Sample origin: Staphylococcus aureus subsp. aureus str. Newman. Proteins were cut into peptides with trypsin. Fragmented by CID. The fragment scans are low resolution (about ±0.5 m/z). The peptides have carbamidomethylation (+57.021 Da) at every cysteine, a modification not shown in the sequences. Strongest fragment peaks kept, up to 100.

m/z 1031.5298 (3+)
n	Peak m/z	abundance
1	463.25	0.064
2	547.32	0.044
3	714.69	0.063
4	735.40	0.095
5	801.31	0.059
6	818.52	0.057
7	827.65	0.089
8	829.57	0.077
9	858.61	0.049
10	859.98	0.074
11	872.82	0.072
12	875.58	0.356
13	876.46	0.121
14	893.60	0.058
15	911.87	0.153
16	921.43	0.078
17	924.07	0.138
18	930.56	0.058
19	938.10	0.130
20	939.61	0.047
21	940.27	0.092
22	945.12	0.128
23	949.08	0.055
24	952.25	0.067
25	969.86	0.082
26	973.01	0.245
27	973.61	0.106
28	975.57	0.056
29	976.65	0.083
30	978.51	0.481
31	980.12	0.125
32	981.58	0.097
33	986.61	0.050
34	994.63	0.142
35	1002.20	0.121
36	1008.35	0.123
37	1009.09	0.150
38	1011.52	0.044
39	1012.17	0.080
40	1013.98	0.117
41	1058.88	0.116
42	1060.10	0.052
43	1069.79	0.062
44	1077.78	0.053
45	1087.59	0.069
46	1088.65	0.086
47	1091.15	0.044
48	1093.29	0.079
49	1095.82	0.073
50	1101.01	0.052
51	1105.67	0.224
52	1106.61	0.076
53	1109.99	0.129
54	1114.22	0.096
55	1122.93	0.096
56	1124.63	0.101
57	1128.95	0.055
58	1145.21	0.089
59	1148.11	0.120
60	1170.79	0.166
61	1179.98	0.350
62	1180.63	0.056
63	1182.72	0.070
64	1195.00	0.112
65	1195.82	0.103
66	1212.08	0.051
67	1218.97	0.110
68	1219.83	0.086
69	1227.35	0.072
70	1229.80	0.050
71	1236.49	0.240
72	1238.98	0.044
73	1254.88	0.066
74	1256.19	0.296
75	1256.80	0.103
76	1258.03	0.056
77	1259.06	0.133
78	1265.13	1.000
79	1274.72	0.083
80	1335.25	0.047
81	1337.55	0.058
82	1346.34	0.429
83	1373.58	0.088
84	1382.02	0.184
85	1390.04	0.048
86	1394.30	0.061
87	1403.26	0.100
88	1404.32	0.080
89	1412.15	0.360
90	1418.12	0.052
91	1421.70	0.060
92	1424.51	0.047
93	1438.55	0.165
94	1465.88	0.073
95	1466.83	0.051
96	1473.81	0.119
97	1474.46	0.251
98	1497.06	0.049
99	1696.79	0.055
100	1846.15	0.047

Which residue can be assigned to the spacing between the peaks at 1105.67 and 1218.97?
Between the peaks lies a gap of 113.30, matching leucine or isoleucine (L/I), for which the residue mass is 113.08.

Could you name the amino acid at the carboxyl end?
Lysine (K).

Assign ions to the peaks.
547.32 -> b5-18, 735.40 -> b7, 818.52 -> y8, 858.61 -> y9-17, 875.58 -> y9, 876.46 -> y9 M+1, 938.10 -> b17^2, 976.65 -> y10, 978.51 -> b9, 994.63 -> b18^2, 1077.78 -> b10, 1087.59 -> y11-18, 1088.65 -> y11-17, 1105.67 -> y11, 1106.61 -> y11 M+1, 1109.99 -> b20^2, 1122.93 -> y21^2, 1170.79 -> y22-18^2, 1179.98 -> y22^2, 1195.00 -> b22^2, 1218.97 -> y12, 1219.83 -> y12 M+1, 1236.49 -> y23^2, 1265.13 -> y24^2, 1346.34 -> y25^2, 1382.02 -> b26^2, 1412.15 -> y26^2, 1438.55 -> b27^2, 1473.81 -> b28^2

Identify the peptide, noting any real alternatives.
AAQMYGINEVYLISHALLETGNGTSQLAK, 99%